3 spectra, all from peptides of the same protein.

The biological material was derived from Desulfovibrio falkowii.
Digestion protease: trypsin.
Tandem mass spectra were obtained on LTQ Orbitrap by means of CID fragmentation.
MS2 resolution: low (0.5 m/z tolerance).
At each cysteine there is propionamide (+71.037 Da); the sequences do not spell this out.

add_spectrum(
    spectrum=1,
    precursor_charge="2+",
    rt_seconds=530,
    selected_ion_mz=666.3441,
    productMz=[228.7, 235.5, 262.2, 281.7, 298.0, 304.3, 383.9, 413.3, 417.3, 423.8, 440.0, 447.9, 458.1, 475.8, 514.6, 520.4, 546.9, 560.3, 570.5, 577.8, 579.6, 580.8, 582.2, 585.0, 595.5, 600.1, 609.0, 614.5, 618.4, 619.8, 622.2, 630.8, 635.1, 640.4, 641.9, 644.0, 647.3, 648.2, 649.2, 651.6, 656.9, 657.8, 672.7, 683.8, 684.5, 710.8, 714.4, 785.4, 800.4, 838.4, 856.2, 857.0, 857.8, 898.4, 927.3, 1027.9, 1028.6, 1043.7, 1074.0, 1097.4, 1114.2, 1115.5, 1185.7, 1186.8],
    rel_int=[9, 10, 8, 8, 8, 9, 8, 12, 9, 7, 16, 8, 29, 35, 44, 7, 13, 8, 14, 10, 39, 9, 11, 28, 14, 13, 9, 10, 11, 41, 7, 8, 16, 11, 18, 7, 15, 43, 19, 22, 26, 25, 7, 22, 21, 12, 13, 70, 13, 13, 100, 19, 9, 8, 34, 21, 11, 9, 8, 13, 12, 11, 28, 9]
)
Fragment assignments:
ion	m/z
y4	417.3
y6 +AP	585.0
y7 +E	714.4
y8 +A	785.4
y9 +A	856.2
y10 +A	927.3
y11 +T	1028.6
y11++	514.6
y12++ +E	579.6
b5	475.8
b6 +A	546.9
b12	1114.2
b5-H2O	458.1
b7-H2O	600.1
b12-NH3	1097.4
a5	447.9
y9 iso1	857.0
Best hit: SSETAAAEAPKAAK
Chance of being right: 99%

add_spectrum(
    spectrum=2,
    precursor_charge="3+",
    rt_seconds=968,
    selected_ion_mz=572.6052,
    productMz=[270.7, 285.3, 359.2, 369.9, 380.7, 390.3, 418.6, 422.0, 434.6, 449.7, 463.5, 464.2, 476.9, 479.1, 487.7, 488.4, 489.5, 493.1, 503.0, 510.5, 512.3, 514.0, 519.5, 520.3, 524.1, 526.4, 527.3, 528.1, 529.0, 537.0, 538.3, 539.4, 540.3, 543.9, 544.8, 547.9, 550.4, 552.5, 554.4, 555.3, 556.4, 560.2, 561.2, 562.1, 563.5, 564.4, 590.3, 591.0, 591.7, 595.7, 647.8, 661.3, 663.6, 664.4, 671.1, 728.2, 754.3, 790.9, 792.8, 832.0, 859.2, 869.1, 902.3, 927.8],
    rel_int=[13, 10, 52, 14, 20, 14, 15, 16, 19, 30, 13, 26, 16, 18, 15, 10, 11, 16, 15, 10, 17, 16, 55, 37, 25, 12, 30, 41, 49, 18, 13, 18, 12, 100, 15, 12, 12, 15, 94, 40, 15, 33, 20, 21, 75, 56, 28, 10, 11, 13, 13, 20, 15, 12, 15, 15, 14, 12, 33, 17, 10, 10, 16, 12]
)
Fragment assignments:
ion	m/z
y5	590.3
y6 +A	661.3
b5++	270.7
b10++	528.1
b13++ +AAK	663.6
b15++ +EE	792.8
y4 or b10-H2O++	519.5
Best hit: KPKADEADAEAAKEEN
Chance of being right: 99%

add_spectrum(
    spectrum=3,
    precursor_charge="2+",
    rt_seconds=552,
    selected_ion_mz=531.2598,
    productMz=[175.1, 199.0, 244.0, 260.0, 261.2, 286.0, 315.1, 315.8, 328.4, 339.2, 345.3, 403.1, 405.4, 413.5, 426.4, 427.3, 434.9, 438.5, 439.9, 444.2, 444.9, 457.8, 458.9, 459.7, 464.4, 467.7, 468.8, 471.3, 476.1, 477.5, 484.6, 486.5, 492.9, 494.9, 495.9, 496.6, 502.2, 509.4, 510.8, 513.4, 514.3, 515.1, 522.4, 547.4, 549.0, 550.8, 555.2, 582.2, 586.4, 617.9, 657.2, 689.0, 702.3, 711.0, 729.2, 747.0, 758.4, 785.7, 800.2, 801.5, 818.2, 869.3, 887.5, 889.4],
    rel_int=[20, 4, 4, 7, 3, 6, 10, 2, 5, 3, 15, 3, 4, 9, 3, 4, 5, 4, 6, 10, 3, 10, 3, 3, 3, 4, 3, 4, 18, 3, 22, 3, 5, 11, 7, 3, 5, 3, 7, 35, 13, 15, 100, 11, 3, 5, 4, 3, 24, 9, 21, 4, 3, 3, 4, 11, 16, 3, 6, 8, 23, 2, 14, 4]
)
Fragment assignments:
ion	m/z
y2 +PK	244.0
y3 +A	315.1
y4 +E	444.2
y5 +A	515.1
y6 +A	586.4
y7 +A	657.2
y8 +T	758.4
y9 +E	887.5
b2 +SS	175.1
b5 +ETA	476.1
b6 +A	547.4
b8 +AE	747.0
b9 +A	818.2
y9-H2O	869.3
b3-H2O	286.0
b8-H2O	729.2
b9-H2O	800.2
p-H2O++	522.4
Best hit: SSETAAAEAPK
Chance of being right: 99%

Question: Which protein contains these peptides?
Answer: Large ribosomal subunit protein bL17 (rplQ, A0ABQ0E987).

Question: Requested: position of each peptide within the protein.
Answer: SSETAAAEAPK (119-129), SSETAAAEAPKAAK (119-132), KPKADEADAEAAKEEN (155-170).

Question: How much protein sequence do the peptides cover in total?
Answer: 30/170 residues (18%).